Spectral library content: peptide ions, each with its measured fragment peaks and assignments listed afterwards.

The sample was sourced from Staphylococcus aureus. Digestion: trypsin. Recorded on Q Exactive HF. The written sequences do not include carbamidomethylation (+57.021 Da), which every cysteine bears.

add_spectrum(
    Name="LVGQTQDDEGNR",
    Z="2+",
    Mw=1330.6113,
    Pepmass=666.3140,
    peaks=[(101.071, 10, "imm Q"), (129.102, 20), (130.086, 11), (136.076, 54), (147.113, 30), (158.093, 7, "y1-NH3"), (169.061, 9), (175.119, 26, "y1"), (185.165, 100, "a2"), (186.087, 18, "int(GQ)"), (201.124, 32), (213.160, 33, "b2"), (228.135, 8), (229.118, 34), (240.135, 10), (244.093, 13, "int(QD)"), (258.145, 30), (259.141, 7), (265.118, 10), (276.155, 25), (293.113, 20), (310.176, 17), (346.184, 30, "y3"), (347.160, 7), (357.177, 8), (391.161, 7), (392.182, 16), (421.207, 9), (423.235, 11), (439.219, 46), (475.226, 44, "y4"), (552.305, 9), (590.253, 34, "y5"), (649.292, 13), (705.280, 35, "y6"), (816.313, 11, "y7-NH3"), (833.338, 25, "y7"), (934.386, 50, "y8"), (1102.444, 9, "y10-NH3"), (1119.466, 60, "y10")]
)
Match probability: 0.99